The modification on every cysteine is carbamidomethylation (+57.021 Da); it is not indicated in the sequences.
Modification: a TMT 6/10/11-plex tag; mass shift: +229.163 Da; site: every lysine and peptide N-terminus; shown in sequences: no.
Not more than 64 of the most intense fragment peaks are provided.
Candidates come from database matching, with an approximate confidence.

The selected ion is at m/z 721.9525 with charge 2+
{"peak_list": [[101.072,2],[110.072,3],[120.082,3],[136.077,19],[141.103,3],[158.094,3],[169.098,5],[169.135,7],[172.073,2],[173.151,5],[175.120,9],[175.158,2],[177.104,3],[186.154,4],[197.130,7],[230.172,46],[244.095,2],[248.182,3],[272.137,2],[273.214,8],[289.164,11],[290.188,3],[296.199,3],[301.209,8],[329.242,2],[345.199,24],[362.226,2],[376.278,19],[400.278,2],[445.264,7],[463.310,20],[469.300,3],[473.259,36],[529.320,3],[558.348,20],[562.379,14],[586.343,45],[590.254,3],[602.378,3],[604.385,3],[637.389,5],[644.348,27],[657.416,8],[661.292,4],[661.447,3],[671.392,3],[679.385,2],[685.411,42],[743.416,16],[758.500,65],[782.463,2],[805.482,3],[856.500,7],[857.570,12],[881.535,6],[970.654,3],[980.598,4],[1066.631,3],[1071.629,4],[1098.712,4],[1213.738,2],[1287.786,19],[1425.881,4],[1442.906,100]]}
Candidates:
* DQIVPVVSK (prob. 99%)
Mods: only the fixed ones | Chemical formula: C60[13C]8H117N13[15N]2O18 | Taxon: Cupriavidus necator | Residues the ladder does not order: none
Ion assignments: precursor at 1442.906 | y_5 at 758.500 | tag ion at 230.172 | b_3 at 586.343 | b_4 at 685.411 | b_2 at 473.259 | b_1 at 345.199 | a_3 at 558.348 | y_2 at 463.310 | y_1 at 376.278 | y_3 at 562.379 | y_6 at 857.570 | a_4 at 657.416 | int VP at 197.130 | a_2 at 445.264 | int VP-28 at 169.135 | b_6 at 881.535 | b_7 at 980.598 | y_8 at 1098.712 | y_7 at 970.654 | y_4 at 661.447 | int VPV at 296.199 | b_5 at 782.463 | imm. Q at 101.072

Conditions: The sample is from Cupriavidus necator H16. Enzyme used for proteolysis: trypsin. Acquired on Q Exactive. Fragment m/z values are singly charged equivalents where a charge could be assigned, and as recorded otherwise.